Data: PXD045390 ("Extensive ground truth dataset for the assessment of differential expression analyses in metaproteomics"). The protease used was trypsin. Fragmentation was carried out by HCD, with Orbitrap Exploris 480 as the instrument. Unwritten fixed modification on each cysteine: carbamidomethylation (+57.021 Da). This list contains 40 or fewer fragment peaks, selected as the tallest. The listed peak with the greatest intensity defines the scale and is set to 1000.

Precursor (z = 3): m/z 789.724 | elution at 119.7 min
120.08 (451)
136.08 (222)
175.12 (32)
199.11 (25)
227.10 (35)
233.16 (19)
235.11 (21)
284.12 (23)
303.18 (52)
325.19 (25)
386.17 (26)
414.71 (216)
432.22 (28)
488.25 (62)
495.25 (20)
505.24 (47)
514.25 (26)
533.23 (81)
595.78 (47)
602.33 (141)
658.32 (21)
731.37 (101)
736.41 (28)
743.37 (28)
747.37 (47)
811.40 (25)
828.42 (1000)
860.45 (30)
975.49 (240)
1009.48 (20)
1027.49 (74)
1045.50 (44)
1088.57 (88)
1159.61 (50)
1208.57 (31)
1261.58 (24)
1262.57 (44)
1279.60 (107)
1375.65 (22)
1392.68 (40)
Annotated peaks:
immonium F 120.08
immonium Y 136.08
y1 175.12
internal PE-CO 199.11
internal PE 227.10
internal YA 235.11
internal PEG 284.12
y2 303.18
internal PIN 325.19
b4 386.17
y7++ 414.71
y3 432.22
y8++ 488.25
a5 505.24
b5 533.23
y5 602.33
y6 731.37
b7 743.37
y13-NH3++ 747.37
y7-NH3 811.40
y7 828.42
y15-H2O++ 860.45
y8 975.49
b10-H2O 1027.49
b10 1045.50
y9 1088.57
y10 1159.61
b11 1208.57
b12-H2O 1261.58
b12-NH3 1262.57
b12 1279.60
b13-NH3 1375.65
b13 1392.68
Suggested sequence: VGNDFPINSTYALFPEGIEQR (confident)
Mods: none
Chemical formula: C107H159N27O34
Monoisotopic mass: 2366.1543 Da
Share of listed intensity explained: 95%
Observed mass: 2366.150 Da